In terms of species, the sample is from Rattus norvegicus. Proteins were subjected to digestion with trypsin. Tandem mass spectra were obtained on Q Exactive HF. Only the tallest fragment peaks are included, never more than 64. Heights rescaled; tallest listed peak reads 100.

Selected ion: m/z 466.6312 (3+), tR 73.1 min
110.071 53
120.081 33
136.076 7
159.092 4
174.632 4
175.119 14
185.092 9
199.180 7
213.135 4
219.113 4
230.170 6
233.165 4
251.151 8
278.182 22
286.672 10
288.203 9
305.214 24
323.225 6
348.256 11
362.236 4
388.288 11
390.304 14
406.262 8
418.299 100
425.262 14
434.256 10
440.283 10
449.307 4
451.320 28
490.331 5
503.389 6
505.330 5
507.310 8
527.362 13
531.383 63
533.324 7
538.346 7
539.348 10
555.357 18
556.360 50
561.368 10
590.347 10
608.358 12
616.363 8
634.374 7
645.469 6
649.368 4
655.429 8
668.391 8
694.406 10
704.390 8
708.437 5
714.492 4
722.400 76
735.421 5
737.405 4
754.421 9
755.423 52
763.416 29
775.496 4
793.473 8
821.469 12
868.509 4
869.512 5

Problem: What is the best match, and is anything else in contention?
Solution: [TMTpro]-LLISELHLR (confidence 0.99)

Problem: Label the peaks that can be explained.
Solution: b(1) 418.299 | b(2) 531.383 | H immonium 110.071 | tag ion 305.214 | a(1) 390.304 | y(1) 175.119 | y(3) 425.262 | y(7)++ 434.256 | y(2) 288.203 | y(6) 754.421 | y(4) 538.346 | a(2) 503.389 | y(3)++ 213.135

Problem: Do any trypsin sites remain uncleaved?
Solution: No missed sites.

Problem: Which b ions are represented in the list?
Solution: b1 and b2.

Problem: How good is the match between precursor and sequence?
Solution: Theoretical m/z 466.6315; mass error -0.6 ppm.